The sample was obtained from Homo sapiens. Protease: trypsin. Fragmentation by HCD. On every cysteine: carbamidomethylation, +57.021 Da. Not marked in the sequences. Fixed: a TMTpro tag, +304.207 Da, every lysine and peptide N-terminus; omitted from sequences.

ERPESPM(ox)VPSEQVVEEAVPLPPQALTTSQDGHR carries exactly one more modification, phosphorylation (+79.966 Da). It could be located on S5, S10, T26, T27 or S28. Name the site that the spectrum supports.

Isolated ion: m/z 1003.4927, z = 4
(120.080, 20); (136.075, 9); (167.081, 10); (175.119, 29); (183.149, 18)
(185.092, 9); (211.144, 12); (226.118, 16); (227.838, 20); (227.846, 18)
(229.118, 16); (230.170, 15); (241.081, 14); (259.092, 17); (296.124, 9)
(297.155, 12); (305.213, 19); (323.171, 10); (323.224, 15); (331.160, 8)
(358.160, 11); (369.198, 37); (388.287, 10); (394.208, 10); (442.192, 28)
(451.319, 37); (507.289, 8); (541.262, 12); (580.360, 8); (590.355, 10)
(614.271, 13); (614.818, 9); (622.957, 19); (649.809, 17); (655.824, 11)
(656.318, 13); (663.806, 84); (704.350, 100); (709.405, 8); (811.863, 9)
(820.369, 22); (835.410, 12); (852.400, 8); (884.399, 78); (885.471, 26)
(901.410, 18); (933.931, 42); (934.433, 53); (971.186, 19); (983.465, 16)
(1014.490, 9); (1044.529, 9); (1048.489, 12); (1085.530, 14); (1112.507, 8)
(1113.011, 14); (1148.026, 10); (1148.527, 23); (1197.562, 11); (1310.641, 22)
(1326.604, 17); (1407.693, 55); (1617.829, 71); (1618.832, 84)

A modification at S5 accounts for b7^2 at 614.271, b8^2 at 663.806 and b8 at 1326.604, whereas one at S10 does not. Putting the modification on S5 matches b8^2 at 663.806, y13^2 at 704.350 and b12^2 at 884.399; putting it on T26 does not. Agreement with b8^2 at 663.806, y13^2 at 704.350 and b12^2 at 884.399 is found for S5 but not for T27. The position is S5, as in ERPES(ph)PM(ox)VPSEQVVEEAVPLPPQALTTSQDGHR.

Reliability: almost certain, 99%
Peak assignments: y1 = 175.119, y3 = 369.198, y8 = 901.410, y9 = 1014.490, y10 = 1085.530, y12 = 1310.641, y12^2 = 655.824, y13 = 1407.693, y13^2 = 704.350, y15 = 1617.829, b2 = 590.355, b7^2 = 614.271, b8 = 1326.604, b8^2 = 663.806, b11^2 = 820.369, b12^2 = 884.399, b13^2 = 933.931, b16^2 = 1112.507, b17^2 = 1148.026, b18^2 = 1197.562, b5-98 = 885.471, b8-98^2 = 614.818, b11-17^2 = 811.863, b12-98^2 = 835.410, PS-18 internal = 167.081, PL-28 internal = 183.149, PS internal = 185.092, PL internal = 211.144, PQ internal = 226.118, VE internal = 229.118, EE-18 internal = 241.081, EE internal = 259.092, PQA internal = 297.155, PPQ internal = 323.171, VEE internal = 358.160, PPQA internal = 394.208, PSEQ internal = 442.192, PPQAL internal = 507.289, PSEQV internal = 541.262, whole tag = 305.213, b13^2 isotope = 934.433, b16^2 isotope = 1113.011, b17^2 isotope = 1148.527, y15 isotope = 1618.832